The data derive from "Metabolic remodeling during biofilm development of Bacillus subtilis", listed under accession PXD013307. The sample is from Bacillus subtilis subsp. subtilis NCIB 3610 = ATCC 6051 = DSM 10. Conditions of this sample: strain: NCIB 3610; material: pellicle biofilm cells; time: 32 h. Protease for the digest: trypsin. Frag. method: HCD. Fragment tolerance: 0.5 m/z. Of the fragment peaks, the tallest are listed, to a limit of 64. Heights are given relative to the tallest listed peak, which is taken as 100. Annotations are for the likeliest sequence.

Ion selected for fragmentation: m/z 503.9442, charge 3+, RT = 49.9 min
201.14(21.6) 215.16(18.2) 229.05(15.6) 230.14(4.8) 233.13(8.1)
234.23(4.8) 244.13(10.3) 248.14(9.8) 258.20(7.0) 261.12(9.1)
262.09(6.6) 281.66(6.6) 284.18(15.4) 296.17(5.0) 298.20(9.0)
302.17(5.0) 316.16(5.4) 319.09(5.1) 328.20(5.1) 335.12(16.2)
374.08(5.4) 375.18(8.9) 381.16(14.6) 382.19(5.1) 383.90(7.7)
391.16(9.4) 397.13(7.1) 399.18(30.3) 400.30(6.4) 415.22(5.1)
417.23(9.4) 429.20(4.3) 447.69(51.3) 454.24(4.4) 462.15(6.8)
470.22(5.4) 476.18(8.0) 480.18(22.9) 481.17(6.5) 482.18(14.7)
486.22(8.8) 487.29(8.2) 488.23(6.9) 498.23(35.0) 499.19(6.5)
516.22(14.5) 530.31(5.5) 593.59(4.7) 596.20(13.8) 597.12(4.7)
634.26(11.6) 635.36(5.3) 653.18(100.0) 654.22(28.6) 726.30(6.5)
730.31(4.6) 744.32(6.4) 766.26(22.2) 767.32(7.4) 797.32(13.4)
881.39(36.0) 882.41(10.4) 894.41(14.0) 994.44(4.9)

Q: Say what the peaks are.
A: 248.14 y2, 335.12 y3, 482.18 y4, 596.20 y5, 653.18 y6, 766.26 y7, 881.39 y8, 994.44 y9, 215.16 b2, 316.16 b3, 417.23 b4, 516.22 b5, 744.32 b7, 429.20 b8++, 298.20 b3-H2O, 399.18 b4-H2O, 726.30 b7-H2O, 400.30 b4-H2O isotope, 597.12 y5 isotope, 654.22 y6 isotope, 767.32 y7 isotope, 882.41 y8 isotope

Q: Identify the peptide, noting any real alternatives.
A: TLTTVIDIGNFSTK - confident

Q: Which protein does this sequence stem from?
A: Actin-like segregation protein (alfA, S5DTP8), residues 2 to 15.

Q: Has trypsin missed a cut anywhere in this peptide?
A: Count: 0.

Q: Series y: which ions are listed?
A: y2, y3, y4, y5, y6, y7, y8 and y9.

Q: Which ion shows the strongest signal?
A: For m/z 653.18, the assignment is y6: the last 6 residues (GNFSTK), charge 1+.